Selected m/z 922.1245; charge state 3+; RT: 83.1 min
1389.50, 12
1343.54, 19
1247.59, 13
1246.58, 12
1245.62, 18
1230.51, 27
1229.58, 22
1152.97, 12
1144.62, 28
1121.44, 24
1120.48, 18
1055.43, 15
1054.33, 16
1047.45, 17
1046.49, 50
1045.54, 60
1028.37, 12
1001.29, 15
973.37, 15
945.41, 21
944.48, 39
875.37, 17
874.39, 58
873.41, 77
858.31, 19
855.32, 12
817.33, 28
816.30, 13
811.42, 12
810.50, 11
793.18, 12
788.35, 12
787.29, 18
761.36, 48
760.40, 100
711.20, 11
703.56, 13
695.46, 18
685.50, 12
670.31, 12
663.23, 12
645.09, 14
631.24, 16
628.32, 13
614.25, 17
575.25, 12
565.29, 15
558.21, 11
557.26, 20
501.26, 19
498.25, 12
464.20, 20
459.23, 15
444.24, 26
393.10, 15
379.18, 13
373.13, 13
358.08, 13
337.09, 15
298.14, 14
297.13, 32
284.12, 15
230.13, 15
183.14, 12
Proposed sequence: YSC(cam)SFGDQTTSATLTVTALPAQFIGK
Certainty: 99%
Calculated mass: 2763.3425 Da | Error: +3.3 ppm | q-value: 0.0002 | From protein: Obscurin (OBSCN, Q5VST9) | Residues: 3254-3279 | Organism: Homo sapiens
Fragment ions:
y7	760.40
y8	873.41
y10	1045.54
y10+i	1046.49
y7+i	761.36
y9	944.48
y5(2+)	297.13
y11	1144.62
b7	817.33
y9+i	945.41
y4	464.20
y12	1245.62
b3-H2O	393.10
b5	645.09
y12+i	1246.58
b9-H2O	1028.37
y5-NH3	575.25
b13-NH3	1389.50
y6	663.23
b4	498.25

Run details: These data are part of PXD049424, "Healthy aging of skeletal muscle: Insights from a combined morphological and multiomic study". The sample was obtained from Homo sapiens. Conditions of this sample: material: skeletal muscle biopsy; clinical group: healthy (no neuromuscular disorder); extract: whole tissue protein lysate, tryptic digest. Digestion protease: trypsin. Note that the data were acquired on Orbitrap Fusion Lumos with HCD fragmentation. Fragments were measured at unit resolution, so match them within 0.5 m/z.